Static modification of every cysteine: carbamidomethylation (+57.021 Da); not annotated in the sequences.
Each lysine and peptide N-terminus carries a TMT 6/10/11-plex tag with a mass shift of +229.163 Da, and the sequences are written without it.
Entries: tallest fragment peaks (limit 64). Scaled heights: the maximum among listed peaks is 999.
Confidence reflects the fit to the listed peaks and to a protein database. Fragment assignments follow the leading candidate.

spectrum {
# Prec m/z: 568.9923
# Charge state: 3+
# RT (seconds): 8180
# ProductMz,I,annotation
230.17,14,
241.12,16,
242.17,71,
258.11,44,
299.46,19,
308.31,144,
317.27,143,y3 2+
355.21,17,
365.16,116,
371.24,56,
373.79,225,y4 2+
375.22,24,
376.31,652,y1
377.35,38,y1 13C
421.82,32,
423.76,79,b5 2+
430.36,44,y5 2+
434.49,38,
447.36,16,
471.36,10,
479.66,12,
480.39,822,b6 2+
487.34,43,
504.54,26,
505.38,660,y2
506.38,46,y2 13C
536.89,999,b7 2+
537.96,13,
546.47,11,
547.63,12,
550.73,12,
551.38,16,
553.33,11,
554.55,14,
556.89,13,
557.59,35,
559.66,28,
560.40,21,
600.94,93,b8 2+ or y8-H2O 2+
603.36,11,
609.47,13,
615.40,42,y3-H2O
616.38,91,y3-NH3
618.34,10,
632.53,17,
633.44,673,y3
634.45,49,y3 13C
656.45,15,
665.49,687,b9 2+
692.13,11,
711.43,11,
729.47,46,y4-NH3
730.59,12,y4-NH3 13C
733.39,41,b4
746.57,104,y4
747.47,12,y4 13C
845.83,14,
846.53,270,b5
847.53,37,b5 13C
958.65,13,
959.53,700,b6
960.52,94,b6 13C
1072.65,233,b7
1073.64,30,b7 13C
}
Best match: QEMDLLLQEK
Confidence: firm
Chemical formula: C69[13C]8H131N15[15N]2O23S; Explained intensity: 87%; Cleavages seen: 6 of 9; Protein match: Zinc finger C4H2 domain-containing protein (ZC4H2, Q9NQZ6); Organism: Homo sapiens; Precursor neutral mass: 1703.955 Da; Residues the ladder does not order: Q1-D4

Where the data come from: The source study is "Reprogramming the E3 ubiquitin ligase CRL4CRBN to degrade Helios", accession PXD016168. The sample material stems from Homo sapiens. Recorded for this sample: run type: fraction series; strain: Jurkat; material: cells; health: T-cell acute lymphoblastic leukemia cell line; time: 4 hours; tmt channels: vehicle (DMSO) x3, ALV1 1 µM, ALV2 1 µM; fraction: 11. Proteins were digested with trypsin. These are CID spectra acquired on Orbitrap Fusion Lumos. MS2 resolution: low (0.5 m/z tolerance).